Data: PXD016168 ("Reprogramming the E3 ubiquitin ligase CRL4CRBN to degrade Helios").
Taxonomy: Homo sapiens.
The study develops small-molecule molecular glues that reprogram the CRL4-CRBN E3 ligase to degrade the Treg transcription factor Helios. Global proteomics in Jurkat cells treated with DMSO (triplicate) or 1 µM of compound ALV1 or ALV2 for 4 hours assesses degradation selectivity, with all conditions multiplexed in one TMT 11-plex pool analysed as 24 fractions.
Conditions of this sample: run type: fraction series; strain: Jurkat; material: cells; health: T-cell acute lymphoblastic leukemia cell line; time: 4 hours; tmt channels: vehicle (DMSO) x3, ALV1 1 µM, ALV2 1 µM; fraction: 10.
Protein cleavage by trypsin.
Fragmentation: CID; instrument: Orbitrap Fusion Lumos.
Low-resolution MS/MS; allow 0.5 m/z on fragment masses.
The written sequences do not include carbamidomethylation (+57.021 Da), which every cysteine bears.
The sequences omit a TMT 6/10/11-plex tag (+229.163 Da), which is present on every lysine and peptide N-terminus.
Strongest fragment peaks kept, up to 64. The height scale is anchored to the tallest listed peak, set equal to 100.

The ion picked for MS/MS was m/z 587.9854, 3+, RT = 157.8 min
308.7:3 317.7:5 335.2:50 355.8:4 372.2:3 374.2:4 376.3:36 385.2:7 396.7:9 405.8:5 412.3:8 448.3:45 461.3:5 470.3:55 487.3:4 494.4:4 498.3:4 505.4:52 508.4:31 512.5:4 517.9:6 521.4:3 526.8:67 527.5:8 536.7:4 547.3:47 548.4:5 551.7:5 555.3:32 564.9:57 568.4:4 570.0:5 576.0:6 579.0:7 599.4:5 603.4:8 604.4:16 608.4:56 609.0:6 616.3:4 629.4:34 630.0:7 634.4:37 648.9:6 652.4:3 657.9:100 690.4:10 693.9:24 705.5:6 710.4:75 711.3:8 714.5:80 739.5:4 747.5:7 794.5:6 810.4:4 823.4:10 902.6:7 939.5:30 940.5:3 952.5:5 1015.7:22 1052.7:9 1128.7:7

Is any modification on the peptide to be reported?
No, there is none to report.

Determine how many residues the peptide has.
The peptide has 13 residues.

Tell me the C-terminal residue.
Arginine [R].

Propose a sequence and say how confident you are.
DPLPSAELYVLCR (prob. 0.99)

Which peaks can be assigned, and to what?
335.2	y2
448.3	y3
547.3	y4
710.4	y5
355.8	y5^2
823.4	y6
412.3	y6^2
952.5	y7
512.5	y8^2
604.4	y10^2
555.3	b3
739.5	b5
810.4	b6
405.8	b6^2
939.5	b7
470.3	b7^2
1052.7	b8
526.8	b8^2
608.4	b9^2
657.9	b10^2
714.5	b11^2
794.5	b12^2
634.4	b4-H2O
396.7	b6-H2O^2
461.3	b7-H2O^2
599.4	b9-H2O^2
648.9	b10-H2O^2
548.4	y4 isotope
711.3	y5 isotope
940.5	b7 isotope

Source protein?
Probable bifunctional dTTP/UTP pyrophosphatase/methyltransferase protein (ASMTL, O95671), residues 513 to 525.

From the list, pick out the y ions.
y2, y3, y4, y5, y6, y7, y8 and y10.

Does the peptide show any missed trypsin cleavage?
None.

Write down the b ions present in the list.
b3, b5, b6, b7, b8, b9, b10, b11 and b12.